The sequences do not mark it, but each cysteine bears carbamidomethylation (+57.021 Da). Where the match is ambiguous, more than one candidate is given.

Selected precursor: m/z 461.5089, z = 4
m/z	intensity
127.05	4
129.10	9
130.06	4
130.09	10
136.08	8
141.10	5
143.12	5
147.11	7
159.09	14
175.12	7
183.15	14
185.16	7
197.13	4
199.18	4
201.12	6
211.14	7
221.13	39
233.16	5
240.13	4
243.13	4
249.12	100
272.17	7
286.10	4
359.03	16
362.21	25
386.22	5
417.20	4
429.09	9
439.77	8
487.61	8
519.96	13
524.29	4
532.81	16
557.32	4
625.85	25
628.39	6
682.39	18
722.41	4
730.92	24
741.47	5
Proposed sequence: GDLPPLWWHIVTRPR
Certainty: firm
Modifications: none
Calculated mass: 1842.0053 Da
Precursor mass error: +0.6 ppm
Intensity explained: 34%
Bond coverage: 10 of 14
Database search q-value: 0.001
Cleavage: one end was not made by the enzyme
Peaks accounted for: 175.12 is y(1) +R, 272.17 is y(2) +P, 628.39 is y(5) +VTR, 741.47 is y(6) +I, 439.77 is y(7)++ +H, 532.81 is y(8)++ +W, 625.85 is y(9)++ +W, 682.39 is y(10)++ +L, 730.92 is y(11)++ +P, 487.61 is y(11)+++, 519.96 is y(12)+++ +P, 524.29 is y(8)-NH3++, 722.41 is y(11)-NH3++, 159.09 is imm W

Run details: The material is from Mus musculus. Digest: trypsin. The mass spectrometer used was Q Exactive Plus, with HCD as the fragmentation method.